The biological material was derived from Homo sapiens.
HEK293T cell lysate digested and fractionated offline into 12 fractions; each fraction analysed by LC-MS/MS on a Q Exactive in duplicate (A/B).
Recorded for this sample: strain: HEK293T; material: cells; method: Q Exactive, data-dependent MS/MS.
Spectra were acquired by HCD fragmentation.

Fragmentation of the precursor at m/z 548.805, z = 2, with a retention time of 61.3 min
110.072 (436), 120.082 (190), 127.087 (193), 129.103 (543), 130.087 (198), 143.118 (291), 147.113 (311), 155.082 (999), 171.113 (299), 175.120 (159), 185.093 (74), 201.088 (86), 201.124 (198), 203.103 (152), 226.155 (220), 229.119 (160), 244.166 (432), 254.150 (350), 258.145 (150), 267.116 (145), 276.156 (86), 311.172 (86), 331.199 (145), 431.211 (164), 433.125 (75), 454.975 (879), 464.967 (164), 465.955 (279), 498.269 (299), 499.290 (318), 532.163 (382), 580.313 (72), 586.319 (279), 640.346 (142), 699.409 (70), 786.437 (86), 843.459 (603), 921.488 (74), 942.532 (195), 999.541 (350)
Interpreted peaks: y1 +K at 147.113; y2 +P at 244.166; y3 +S at 331.199; y5 +PA at 499.290; y6 +S at 586.319; y7 +I at 699.409; y8 +S at 786.437; y9 +G at 843.459; y10 +V at 942.532; y11 +G at 999.541; b2 +PG at 155.082; b3 +V at 254.150; b4 +G at 311.172; y1-H2O at 129.103; y1-NH3 at 130.087; b7-H2O at 580.313; a2 at 127.087; a3 at 226.155; internal SP at 185.093; internal SI at 201.124; internal GSI at 258.145
Best candidate: PGVGSISPASPK
Confidence: confident
Monoisotopic mass: 1095.5924 Da
Matched intensity: 57%
Organism: Homo sapiens